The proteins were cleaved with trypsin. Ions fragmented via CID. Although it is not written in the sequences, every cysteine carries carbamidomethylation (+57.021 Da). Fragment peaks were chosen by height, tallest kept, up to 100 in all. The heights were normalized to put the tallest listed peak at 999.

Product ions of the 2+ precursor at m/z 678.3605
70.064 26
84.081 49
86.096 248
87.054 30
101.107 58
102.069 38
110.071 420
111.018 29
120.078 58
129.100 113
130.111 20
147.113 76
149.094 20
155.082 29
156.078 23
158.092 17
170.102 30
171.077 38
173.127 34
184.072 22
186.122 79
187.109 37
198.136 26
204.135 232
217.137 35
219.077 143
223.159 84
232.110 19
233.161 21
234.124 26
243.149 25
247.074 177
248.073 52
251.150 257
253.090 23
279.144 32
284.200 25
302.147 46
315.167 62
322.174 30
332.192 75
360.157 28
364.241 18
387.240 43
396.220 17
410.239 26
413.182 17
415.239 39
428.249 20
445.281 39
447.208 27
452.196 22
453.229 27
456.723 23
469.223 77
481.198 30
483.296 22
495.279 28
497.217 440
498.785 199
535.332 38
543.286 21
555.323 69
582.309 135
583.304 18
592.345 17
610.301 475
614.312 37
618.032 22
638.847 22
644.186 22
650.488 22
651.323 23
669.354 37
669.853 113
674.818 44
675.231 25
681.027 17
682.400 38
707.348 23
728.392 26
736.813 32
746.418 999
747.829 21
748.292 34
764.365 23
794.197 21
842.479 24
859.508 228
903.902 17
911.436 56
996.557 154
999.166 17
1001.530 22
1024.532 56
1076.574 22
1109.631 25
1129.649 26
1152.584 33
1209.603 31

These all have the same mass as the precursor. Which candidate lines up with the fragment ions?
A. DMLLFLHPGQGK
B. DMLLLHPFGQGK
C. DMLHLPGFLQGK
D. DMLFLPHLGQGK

Candidate C.

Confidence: 99%
Peak labels: 70.064 [imm P]; 84.081 [imm K-NH3]; 86.096 [imm L/I]; 101.107 [imm K]; 110.071 [imm H]; 120.078 [imm F]; 129.100 [y1-H2O]; 147.113 [y1]; 155.082 [int PG]; 186.122 [y2-H2O]; 187.109 [y2-NH3]; 204.135 [y2]; 219.077 [a2]; 247.074 [b2]; 251.150 [int LH]; 302.147 [int PGF]; 315.167 [y3-NH3]; 332.192 [y3]; 360.157 [b3]; 428.249 [y4-NH3]; 445.281 [y4]; 469.223 [a4]; 497.217 [b4]; 498.785 [y9^2]; 555.323 [y10^2]; 582.309 [a5]; 592.345 [y5]; 610.301 [b5]; 669.354 [precursor-H2O^2]; 669.853 [precursor-NH3^2]; 707.348 [b6]; 746.418 [y7]; 764.365 [b7]; 842.479 [y8-NH3]; 859.508 [y8]; 911.436 [b8]; 996.557 [y9]; 1024.532 [b9]; 1109.631 [y10]; 1152.584 [b10]; 1209.603 [b11]